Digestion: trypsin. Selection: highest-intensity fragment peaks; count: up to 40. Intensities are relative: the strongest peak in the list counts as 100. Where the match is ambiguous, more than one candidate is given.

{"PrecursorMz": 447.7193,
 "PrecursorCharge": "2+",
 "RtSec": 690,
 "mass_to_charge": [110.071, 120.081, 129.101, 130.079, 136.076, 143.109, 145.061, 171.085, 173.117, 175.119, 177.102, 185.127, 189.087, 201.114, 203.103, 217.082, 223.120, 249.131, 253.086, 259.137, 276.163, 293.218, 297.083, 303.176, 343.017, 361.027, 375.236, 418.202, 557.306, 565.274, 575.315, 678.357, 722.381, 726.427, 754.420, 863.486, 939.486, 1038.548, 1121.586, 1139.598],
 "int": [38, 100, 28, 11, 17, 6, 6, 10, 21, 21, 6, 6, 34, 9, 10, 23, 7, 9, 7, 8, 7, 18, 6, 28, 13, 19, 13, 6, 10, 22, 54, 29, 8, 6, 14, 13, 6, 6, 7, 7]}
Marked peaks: 175.119 y1 +R, 303.176 y2 +Q, 418.202 y3 +D, 565.274 y4 +F, 678.357 y5 +L, 217.082 b2 +SE, 189.087 a2, 120.081 immonium F
Best hit: SELFDQR, probability 99%
Formula: C38H59N11O14; Calculated monoisotopic mass: 893.4243 Da; Mass error: -0.3 ppm; Measured neutral mass: 893.424 Da